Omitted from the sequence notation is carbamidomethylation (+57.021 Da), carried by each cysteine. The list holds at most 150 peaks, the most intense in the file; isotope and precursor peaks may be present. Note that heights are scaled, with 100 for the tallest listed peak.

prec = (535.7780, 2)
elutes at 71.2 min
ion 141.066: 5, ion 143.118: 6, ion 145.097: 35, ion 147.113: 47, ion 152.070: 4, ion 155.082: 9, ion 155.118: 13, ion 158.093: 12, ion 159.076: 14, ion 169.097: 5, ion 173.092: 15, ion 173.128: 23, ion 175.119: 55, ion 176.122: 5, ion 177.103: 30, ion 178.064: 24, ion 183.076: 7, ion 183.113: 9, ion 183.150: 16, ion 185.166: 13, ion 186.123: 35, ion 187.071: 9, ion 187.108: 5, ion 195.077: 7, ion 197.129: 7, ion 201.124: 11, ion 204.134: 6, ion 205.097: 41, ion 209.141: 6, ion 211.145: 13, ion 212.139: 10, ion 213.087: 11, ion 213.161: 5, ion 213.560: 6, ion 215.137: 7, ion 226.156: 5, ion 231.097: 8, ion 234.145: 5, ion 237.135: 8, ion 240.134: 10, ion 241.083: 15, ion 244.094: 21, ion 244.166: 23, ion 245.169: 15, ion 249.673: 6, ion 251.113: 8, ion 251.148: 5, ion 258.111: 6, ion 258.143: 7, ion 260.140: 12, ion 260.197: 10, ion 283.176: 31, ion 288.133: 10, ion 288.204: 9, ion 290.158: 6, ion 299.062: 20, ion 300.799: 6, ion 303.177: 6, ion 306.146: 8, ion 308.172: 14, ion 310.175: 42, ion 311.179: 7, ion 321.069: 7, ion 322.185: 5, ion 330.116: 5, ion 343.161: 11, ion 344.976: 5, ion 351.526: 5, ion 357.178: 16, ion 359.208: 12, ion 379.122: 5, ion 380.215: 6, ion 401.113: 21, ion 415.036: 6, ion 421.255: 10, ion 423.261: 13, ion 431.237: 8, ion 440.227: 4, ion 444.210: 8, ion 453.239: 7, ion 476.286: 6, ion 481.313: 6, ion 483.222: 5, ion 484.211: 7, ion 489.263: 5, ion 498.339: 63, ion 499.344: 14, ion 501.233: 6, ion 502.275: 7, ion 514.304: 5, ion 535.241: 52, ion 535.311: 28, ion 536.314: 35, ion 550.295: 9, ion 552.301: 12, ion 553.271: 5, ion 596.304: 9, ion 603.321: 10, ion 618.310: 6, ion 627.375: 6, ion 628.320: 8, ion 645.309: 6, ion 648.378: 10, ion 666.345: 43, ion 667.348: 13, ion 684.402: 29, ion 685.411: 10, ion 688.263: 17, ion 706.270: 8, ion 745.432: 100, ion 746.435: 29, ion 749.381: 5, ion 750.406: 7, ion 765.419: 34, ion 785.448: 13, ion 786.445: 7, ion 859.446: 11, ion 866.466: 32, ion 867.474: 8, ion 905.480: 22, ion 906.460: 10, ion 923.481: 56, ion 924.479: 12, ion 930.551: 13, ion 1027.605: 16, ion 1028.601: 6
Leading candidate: FGTVNEIYK (confident)
PTMs: none
Chemical formula: C50H75N11O15
Theoretical neutral mass: 1069.5444 Da
Precursor error: -2.8 ppm
Cleavage: one end was not made by the enzyme
Order not fixed by the main ion series: none
Marked peaks: y1+ (147.11), a2+ (177.10), b2+ (205.10), GTV-H2O internal (240.13), GTV internal (258.14), b3-H2O+ (288.13), b3+ (306.15), y2+ (310.18), y2+ 13C (311.18), VNE internal (343.16), NEI internal (357.18), y3+ (423.26), TVNE internal (444.21), y8-H2O++ (453.24), y4+ (552.30), y5+ (666.35), y5+ 13C (667.35), y6+ (765.42), y7+ (866.47), y7+ 13C (867.47), y8-H2O+ (905.48), y8-NH3+ (906.46), y8+ (923.48), y8+ 13C (924.48)

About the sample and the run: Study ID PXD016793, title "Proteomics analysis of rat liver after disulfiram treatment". Sample from Rattus norvegicus. Experimental condition: strain: Sprague-Dawley; material: liver; treatment: none (standard diet alone); dose: 0 mg/kg body weight; medium: standard diet; time: 12 weeks. The proteins were cleaved with trypsin. Acquisition details: instrument Q Exactive, fragmentation HCD.